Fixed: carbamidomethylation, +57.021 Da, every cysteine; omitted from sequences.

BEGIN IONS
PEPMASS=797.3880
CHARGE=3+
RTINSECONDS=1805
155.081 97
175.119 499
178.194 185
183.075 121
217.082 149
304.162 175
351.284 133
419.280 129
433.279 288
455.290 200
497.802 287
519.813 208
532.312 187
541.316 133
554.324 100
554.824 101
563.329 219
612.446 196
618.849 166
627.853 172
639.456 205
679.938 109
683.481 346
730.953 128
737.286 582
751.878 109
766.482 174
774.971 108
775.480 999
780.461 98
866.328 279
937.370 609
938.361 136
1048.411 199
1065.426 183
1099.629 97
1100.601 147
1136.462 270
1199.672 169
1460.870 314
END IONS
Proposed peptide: [+28.0313]-TK[+28.0313]VK[+28.0313]AAPEESEAQAEGCSEER - fairly high, 90%
Modifications: dimethylation on the N-terminus, dimethylation on K2 and dimethylation on K4; Calculated mass: 2389.1431 Da; Share of listed intensity explained: 52%; Backbone bonds with an ion: 12 of 20; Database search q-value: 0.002; Taxon: Mus musculus; Neutral mass: 2389.142 Da; Order taken from the database: T1-A5, P7-E8, G16-E19
Fragment ions: y1 (175.12) | int(ES) (217.08) | y2 (304.16) | b8++ (455.29) | b9++ (519.81) | b10-H2O++ (554.32) | b10-H2O++ isotope (554.82) | b10++ (563.33) | b5 (612.45) | b11-H2O++ (618.85) | b11++ (627.85) | b6 (683.48) | y6 (737.29) | y7 (866.33) | y8 (937.37) | y9-NH3 (1048.41) | y9 (1065.43) | y10 (1136.46)

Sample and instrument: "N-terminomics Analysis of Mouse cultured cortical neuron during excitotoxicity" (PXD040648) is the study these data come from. The sample was taken from Mus musculus. Sample details: strain: C57BL/6; material: primary cortical neurons (embryonic, 7 days in vitro); medium: neurobasal medium with B27; extract: N-terminal peptide enrichment (TAILS); fraction: fraction 2. The digest was prepared with trypsin. Peptides were fragmented with HCD and the spectra were recorded on LTQ Orbitrap.